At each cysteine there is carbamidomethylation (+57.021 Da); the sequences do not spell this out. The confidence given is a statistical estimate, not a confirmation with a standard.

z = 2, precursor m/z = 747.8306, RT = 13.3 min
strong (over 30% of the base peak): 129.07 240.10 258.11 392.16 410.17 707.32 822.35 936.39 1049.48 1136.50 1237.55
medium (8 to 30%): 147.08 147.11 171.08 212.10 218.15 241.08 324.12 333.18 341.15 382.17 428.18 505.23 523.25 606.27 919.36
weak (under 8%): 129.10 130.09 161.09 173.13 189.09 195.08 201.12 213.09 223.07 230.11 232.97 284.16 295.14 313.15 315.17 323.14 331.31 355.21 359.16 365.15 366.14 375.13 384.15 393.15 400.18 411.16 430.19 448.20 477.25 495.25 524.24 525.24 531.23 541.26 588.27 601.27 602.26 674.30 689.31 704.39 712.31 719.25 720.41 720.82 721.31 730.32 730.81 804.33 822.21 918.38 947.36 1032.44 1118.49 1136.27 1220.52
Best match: EQTSLNDTTGDDAK [0.99]
Elemental formula: C58H95N17O29 | Theoretical neutral mass: 1493.6482 Da | Share of listed intensity explained: 69% | Protein's organism: Nezara viridula | Residues whose order the peaks leave open: E1-Q2
Matched peaks: 129.10: y1-H2O; 130.09: y1-NH3; 147.11: y1; 161.09: internal TS-CO; 171.08: internal TS-H2O; 189.09: internal TS; 201.12: y2-NH3; 218.15: y2; 230.11: a2; 240.10: b2-H2O; 241.08: b2-NH3; 258.11: b2; 315.17: y3-H2O; 333.18: y3; 341.15: b3-H2O; 359.16: b3; 428.18: b4-H2O; 430.19: y4-H2O; 448.20: y4; 505.23: y5; 525.24: y10^2; 541.26: b5-H2O; 588.27: y6-H2O; 606.27: y6; 674.30: y13-H2O^2; 689.31: y7-H2O; 707.32: y7; 804.33: y8-H2O; 822.35: y8; 918.38: y9-H2O; 919.36: y9-NH3; 936.39: y9; 1032.44: y10-NH3; 1049.48: y10; 1118.49: y11-H2O; 1136.50: y11; 1220.52: y12-NH3; 1237.55: y12

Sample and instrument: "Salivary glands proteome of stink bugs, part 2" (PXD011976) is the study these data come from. The specimen is from Nezara viridula. Sample conditions: material: salivary glands; sex and stage: mature female; extract: soluble protein extract, trypsin digest. Peptides were produced with trypsin as the protease. Data acquired on Q Exactive Plus.